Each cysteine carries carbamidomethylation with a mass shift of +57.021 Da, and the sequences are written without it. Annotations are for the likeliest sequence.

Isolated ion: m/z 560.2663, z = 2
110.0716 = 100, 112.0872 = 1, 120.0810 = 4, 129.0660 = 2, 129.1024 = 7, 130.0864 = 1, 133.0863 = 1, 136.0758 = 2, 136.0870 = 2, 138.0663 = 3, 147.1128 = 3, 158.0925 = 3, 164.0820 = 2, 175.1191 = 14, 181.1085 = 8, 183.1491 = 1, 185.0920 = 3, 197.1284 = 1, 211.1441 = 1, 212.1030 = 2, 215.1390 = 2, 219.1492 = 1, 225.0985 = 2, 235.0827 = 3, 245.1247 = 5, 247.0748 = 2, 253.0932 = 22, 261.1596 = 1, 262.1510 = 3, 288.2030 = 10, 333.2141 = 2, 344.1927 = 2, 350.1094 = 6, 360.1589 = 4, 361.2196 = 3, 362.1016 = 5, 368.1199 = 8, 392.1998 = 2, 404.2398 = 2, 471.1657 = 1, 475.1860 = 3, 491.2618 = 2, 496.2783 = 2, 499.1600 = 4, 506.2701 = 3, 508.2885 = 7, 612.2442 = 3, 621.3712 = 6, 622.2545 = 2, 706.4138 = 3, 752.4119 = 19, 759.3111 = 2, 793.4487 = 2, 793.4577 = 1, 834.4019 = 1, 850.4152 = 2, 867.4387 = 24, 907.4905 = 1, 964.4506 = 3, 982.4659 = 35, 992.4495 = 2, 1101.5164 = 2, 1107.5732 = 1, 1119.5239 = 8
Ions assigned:
175.1191 → y1 +R
262.1510 → y2 +S
361.2196 → y3 +V
508.2885 → y4 +F
621.3712 → y5 +L
752.4119 → y6 +M
867.4387 → y7 +D
982.4659 → y8 +D
253.0932 → b2 +HD
368.1199 → b3 +D
499.1600 → b4 +M
612.2442 → b5 +L
759.3111 → b6 +F
158.0925 → y1-NH3
245.1247 → y2-NH3
344.1927 → y3-NH3
491.2618 → y4-NH3
850.4152 → y7-NH3
964.4506 → y8-H2O
235.0827 → b2-H2O
350.1094 → b3-H2O
225.0985 → a2
471.1657 → a4
1119.5239 → precursor
247.0748 → internal DM
261.1596 → internal LF
360.1589 → internal DML
362.1016 → internal DDM
392.1998 → internal MLF
475.1860 → internal DDML
110.0716 → H immonium
112.0872 → R-NH3 immonium
120.0810 → F immonium
Top hit: HDDMLFVSR (confidence 0.99)
Modified residues: none | Chemical formula: C48H74N14O15S | Bond coverage: 8 of 8 | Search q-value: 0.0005 | Precursor neutral mass: 1118.518 Da

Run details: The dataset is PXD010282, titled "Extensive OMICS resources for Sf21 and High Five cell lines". The study's record names Spodoptera frugiperda and Trichoplusia ni. Sample conditions: strain: Sf21; material: cells; extract: tryptic peptides, high pH reversed-phase prefractionated; method: MaxQuant Andromeda peak list, HCD FTMS. Protease: trypsin. The software merged each recognised isotope cluster into one peak at charge 1.